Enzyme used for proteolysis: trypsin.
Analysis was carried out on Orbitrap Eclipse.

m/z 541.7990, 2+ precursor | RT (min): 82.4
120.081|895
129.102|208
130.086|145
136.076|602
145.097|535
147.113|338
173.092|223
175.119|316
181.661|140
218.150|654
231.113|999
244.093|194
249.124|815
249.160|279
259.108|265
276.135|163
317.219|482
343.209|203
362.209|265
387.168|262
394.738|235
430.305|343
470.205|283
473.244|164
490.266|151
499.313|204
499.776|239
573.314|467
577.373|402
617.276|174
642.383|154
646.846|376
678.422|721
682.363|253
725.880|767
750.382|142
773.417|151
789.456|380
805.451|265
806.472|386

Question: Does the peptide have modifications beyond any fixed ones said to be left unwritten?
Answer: No, none.

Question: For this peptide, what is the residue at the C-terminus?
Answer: Lysine [K].

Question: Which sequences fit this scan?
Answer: {"EFQTFLVAK": "high"}

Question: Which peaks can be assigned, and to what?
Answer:
120.081: immonium F
129.102: y1-18
130.086: y1-17
147.113: y1
218.150: y2
249.124: a2
259.108: b2-18
276.135: int(FQ)
317.219: y3
362.209: int(TFL)
387.168: b3-18
394.738: y7-18^2
430.305: y4
490.266: int(QTFL)
577.373: y5
678.422: y6
789.456: y7-17
806.472: y7